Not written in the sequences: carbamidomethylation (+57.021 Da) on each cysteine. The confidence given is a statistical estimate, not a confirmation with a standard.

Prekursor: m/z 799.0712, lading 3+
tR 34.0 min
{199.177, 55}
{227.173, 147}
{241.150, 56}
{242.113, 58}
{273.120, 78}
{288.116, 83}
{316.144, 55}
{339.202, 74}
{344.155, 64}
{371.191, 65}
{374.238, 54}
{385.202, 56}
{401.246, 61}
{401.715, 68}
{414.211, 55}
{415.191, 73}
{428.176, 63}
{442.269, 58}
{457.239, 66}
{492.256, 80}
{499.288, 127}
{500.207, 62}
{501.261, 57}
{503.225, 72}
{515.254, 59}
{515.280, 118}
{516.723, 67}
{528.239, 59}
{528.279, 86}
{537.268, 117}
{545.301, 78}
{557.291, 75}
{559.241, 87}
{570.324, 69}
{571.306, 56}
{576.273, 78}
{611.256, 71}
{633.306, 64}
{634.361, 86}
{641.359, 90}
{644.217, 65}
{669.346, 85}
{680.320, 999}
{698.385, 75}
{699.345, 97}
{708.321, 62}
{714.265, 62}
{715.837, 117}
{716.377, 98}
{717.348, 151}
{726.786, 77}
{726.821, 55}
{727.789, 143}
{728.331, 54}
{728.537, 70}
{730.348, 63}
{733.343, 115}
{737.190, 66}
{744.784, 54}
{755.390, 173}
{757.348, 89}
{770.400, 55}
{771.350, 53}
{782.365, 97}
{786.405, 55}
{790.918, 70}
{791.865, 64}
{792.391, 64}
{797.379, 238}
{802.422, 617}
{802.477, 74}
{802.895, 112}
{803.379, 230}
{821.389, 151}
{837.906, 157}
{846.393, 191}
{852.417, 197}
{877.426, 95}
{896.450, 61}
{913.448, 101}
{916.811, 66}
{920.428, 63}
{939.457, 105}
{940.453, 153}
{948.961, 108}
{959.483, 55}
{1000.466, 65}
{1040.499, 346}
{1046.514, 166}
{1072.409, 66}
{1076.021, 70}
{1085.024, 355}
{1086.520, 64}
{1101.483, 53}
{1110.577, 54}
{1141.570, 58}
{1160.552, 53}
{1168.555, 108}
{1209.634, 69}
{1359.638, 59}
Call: ILSGQAAIGSETVQTSPIENDHK
Confidence in the match: probable, 90%
Other candidates: nothing close
Calculated mass: 2394.2027 Da
Share of listed intensity explained: 25%
Bond coverage: 10 of 22
Order taken from the database: S3-Q5, G9-V13, P17-K23
Peak identities: 199.177 a2, 227.173 b2, 273.120 SGQ internal, 344.155 SGQA internal, 499.288 b5, 570.324 b6, 576.273 y10-NH3 2+, 641.359 b7, 821.389 y15 2+, 852.417 y7, 913.448 y17 2+, 939.457 y8, 940.453 y18-NH3 2+, 948.961 y18 2+, 1040.499 y9, 1076.021 y21-H2O 2+, 1085.024 y21 2+, 1110.577 b12-H2O, 1141.570 y22 2+, 1168.555 y10, 1209.634 b13-H2O

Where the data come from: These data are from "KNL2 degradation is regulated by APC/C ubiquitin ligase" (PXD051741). The sample was prepared from Arabidopsis thaliana. Sample conditions: extract: IgG bead affinity purification, in-gel tryptic digest. Digested with trypsin. MS/MS acquired on maXis.